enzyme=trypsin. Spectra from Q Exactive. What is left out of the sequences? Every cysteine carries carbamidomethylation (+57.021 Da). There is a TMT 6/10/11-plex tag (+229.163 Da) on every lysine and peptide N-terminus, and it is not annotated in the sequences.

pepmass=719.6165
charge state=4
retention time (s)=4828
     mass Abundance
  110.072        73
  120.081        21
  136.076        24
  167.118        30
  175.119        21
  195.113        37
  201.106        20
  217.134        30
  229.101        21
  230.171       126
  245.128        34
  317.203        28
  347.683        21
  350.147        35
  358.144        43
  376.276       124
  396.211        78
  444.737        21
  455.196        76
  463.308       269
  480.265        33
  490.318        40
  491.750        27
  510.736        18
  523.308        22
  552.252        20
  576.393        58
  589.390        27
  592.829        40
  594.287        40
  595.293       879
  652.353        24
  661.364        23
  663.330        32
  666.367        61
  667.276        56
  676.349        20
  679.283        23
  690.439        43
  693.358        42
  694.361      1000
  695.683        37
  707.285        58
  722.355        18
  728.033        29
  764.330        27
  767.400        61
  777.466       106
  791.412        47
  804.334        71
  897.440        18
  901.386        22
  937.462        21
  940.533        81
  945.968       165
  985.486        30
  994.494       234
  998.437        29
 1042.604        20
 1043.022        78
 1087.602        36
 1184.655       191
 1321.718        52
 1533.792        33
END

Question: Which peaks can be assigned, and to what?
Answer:
  376.276 y_1 +K
  463.308 y_2 +S
  576.393 y_3 +I
  690.439 y_4 +N
  777.466 y_5 +S
  940.533 y_6 +Y
  1087.602 y_7 +F
  1184.655 y_8 +P
  592.829 y_8 2+
  1321.718 y_9 +H
  661.364 y_9 2+
  1533.792 y_11 +PD
  767.400 y_11 2+
  897.440 y_13 2+ +ME
  945.968 y_14 2+ +P
  994.494 y_15 2+ +P
  663.330 y_15 3+
  1043.022 y_16 2+ +P
  695.683 y_16 3+
  728.033 y_17 3+ +P
  317.203 b_1 +S
  480.265 b_2 +Y
  595.293 b_3 +D
  694.361 b_4 +V
  791.412 b_5 +P
  652.353 y_9-H2O 2+
  937.462 y_14-NH3 2+
  985.486 y_15-H2O 2+
  676.349 b_4-H2O
  666.367 a_4
  167.118 int. PP-CO
  195.113 int. PP
  201.106 int. PM-CO
  217.134 int. PF-CO
  229.101 int. PM
  245.128 int. PF
  350.147 int. PDH
  358.144 int. PME
  455.196 int. PPME
  552.252 int. PPPME
  667.276 int. PPMEPD
  707.285 int. PMEPDH
  722.355 int. PFYSNI
  110.072 immonium H
  120.081 immonium F
  136.076 immonium Y
  230.171 whole tag

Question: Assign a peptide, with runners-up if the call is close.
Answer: SYDVPPPPMEPDHPFYSNISK - 99%

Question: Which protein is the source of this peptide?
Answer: Phosphoglycerate mutase 1 (Pgam1, Q9DBJ1), residues 118 to 138.

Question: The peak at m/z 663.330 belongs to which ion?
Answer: m/z 663.330 represents y_15 3+, namely the last 15 residues (PPMEPDHPFYSNISK), charge 3+.

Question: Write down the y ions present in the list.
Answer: y1, y2, y3, y4, y5, y6, y7, y8, y9, y11, y13, y14, y15, y16 and y17.